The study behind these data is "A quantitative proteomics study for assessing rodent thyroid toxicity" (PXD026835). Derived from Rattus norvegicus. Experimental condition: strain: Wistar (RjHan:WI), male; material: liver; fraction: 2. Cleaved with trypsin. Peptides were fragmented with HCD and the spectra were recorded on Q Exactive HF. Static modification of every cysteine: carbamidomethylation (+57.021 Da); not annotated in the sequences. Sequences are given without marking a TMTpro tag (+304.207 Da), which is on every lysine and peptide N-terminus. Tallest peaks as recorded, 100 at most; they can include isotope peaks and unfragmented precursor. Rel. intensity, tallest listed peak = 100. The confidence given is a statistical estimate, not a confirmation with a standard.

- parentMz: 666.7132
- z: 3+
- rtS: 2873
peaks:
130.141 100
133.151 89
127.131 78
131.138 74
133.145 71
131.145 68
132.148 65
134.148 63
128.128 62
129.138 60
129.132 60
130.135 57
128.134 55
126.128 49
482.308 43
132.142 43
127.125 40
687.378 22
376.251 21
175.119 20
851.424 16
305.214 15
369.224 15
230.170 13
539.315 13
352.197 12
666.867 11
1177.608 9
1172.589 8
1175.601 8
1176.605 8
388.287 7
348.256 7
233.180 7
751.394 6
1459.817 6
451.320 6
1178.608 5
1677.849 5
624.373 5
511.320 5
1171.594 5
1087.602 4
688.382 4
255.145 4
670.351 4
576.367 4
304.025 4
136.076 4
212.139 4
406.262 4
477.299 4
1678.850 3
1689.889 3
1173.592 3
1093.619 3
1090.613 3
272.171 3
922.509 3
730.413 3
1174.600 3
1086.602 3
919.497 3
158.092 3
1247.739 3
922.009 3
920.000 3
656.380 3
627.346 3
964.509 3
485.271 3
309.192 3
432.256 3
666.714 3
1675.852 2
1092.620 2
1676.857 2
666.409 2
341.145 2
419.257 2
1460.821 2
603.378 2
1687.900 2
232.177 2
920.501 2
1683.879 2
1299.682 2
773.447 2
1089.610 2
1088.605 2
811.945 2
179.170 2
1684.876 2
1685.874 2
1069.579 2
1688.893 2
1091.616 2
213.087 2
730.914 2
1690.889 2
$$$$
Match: AYPDQKPGTSGLR - 99%
Mods: only the fixed ones | Theoretical neutral mass: 1997.1191 Da | Cleavages seen: 6 of 12 | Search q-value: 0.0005 | Protein match: Phosphoglucomutase-1 (Pgm1, P38652) | Location: 11-23 | Protein's organism: Rattus norvegicus | Peptide ends: one end was not made by the enzyme
Matched peaks: 126.128 tag reporter, 127.125 tag reporter, 127.131 tag reporter, 128.128 tag reporter, 128.134 tag reporter, 129.132 tag reporter, 129.138 tag reporter, 130.135 tag reporter, 130.141 tag reporter, 131.138 tag reporter, 131.145 tag reporter, 132.142 tag reporter, 132.148 tag reporter, 133.145 tag reporter, 133.151 tag reporter, 134.148 tag reporter, 136.076 imm(Y), 158.092 y(1)-17, 175.119 y(1), 305.214 tag ion, 341.145 internal-PDQ, 348.256 a(1), 376.251 b(1), 432.256 y(4), 511.320 a(2), 539.315 b(2), 624.373 y(9)(2+), 656.380 b(6)(2+), 666.714 precursor(3+), 670.351 y(7)-17, 687.378 y(7), 688.382 y(7) M+1, 730.413 y(11)(2+), 730.914 y(11)(2+) M+1, 751.394 b(4), 773.447 internal-PDQK, 811.945 y(12)(2+), 1247.739 y(9), 1459.817 y(11), 1460.821 y(11) M+1